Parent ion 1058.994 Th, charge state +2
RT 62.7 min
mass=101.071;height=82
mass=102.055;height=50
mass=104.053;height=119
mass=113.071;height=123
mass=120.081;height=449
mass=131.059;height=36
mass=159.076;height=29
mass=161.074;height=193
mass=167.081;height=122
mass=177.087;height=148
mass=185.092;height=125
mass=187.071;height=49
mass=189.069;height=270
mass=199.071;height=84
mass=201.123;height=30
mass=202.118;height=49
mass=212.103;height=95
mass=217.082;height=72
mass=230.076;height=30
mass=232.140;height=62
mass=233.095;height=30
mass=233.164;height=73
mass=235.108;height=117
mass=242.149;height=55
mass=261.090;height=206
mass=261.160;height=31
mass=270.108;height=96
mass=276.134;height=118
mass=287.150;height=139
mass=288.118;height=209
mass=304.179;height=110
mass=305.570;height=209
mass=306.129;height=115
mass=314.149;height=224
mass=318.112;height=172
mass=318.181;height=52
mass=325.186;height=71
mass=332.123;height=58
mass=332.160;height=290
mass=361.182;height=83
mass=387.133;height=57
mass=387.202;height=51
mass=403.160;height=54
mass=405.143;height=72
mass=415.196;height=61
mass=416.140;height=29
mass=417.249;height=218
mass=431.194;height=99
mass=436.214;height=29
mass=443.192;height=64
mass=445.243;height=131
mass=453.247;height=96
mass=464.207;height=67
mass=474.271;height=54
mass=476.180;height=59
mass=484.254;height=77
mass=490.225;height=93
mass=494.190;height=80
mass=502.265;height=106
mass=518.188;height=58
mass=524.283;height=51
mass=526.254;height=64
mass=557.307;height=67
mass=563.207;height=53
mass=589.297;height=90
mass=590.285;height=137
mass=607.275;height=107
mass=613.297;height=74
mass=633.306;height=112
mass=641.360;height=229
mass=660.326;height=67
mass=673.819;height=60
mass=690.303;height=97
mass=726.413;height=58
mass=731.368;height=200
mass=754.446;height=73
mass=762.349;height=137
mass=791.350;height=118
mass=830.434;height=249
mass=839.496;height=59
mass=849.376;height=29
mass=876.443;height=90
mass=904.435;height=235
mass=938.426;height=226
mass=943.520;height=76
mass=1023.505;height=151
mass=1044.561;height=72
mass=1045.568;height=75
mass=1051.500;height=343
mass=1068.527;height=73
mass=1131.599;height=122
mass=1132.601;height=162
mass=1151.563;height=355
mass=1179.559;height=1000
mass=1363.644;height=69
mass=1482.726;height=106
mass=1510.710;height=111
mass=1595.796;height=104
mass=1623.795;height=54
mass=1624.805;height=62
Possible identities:
#1 FRC[+57.0215]PETLFQPSFIGMESA | 99%
Precursor neutral mass: 2115.973 Da
Peak labels: 101.07 = immonium Q; 102.06 = immonium E; 104.05 = immonium M; 120.08 = immonium F; 159.08 = y2-18; 177.09 = y2; 287.15 = b2-17; 288.12 = y3-18; 304.18 = b2; 306.13 = y3; 314.15 = internal PSF-18; 318.11 = internal GME; 318.18 = internal FIG; 332.16 = internal PSF; 387.13 = internal C[+57.0215]PE; 405.14 = internal GMES; 431.19 = internal IGME; 436.21 = a3; 445.24 = internal PSFI; 464.21 = b3; 476.18 = y5-18; 494.19 = y5; 502.27 = internal PSFIG; 590.29 = b9^2; 607.28 = y6; 633.31 = internal PSFIGM; 673.82 = b11-17^2; 690.30 = b5; 791.35 = b6; 876.44 = a7; 904.44 = b7; 938.43 = y9; 1023.51 = a8; 1051.50 = b8; 1151.56 = a9; 1179.56 = b9; 1363.64 = b11; 1482.73 = a12; 1510.71 = b12; 1595.80 = a13; 1623.80 = b13; 1624.81 = b13+i

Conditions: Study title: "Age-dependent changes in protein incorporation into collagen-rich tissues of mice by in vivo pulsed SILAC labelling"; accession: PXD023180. Sampled organism(s): Mus musculus. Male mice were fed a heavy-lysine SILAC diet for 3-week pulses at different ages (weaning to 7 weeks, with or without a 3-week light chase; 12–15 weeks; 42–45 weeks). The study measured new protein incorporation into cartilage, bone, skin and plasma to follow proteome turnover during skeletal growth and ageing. Sample details: treatment: pulsed SILAC heavy lysine diet. The digestion used trypsin. Frag. method: HCD.